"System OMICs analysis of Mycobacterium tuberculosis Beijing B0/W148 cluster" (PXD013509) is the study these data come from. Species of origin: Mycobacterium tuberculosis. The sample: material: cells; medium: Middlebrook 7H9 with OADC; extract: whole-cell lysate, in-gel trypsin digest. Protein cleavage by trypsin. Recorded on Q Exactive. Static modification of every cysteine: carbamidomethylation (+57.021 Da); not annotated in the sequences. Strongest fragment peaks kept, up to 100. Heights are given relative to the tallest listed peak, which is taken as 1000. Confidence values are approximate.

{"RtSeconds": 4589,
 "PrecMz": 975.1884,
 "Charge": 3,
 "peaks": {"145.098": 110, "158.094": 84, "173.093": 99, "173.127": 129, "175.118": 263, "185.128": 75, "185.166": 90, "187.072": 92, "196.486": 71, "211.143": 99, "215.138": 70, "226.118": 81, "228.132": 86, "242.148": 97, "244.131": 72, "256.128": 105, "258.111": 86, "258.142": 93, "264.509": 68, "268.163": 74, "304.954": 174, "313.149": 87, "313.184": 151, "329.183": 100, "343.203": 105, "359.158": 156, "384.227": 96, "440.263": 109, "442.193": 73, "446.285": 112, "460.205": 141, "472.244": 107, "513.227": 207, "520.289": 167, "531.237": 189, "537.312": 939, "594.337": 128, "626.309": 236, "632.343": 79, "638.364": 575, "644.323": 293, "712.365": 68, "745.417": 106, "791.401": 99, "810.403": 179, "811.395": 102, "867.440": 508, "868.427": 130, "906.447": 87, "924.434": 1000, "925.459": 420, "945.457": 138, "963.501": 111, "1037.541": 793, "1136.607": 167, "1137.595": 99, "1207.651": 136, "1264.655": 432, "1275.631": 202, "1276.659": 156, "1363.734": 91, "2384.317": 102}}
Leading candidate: TATGEAIFTALQAIATVGAVIGGGDTPPPAR
Probability correct: 99%
Mods: none; Calculated monoisotopic mass: 2922.5451 Da; Intensity explained: 63%; Precursor neutral mass: 2922.543 Da; Order not fixed by the main ion series: T1-A2, T3-E5, T9-T16, I21-G22, G24-D25, P29-A30
Identified fragments:
537.312,y_5
1037.541,y_11
638.364,y_6
867.440,y_9
1264.655,y_14
644.323,b_7
175.118,y_1
626.309,b_7-H2O
513.227,b_6-H2O
531.237,b_6
810.403,y_8
520.289,y_5-NH3
1136.607,y_12
359.158,ATGE internal
460.205,b_5
945.457,b_10-H2O
1207.651,y_13
145.098,a_2
440.263,y_4
256.128,b_3-H2O
343.203,y_3
329.183,ATVG internal
173.093,b_2
791.401,b_8
242.148,LQ internal
384.227,ALQA internal
187.072,GE internal
1363.734,y_15
906.447,y_10-H2O
313.149,b_4-H2O
258.111,GEA internal
158.094,y_1-NH3
185.128,AI internal
442.193,b_5-H2O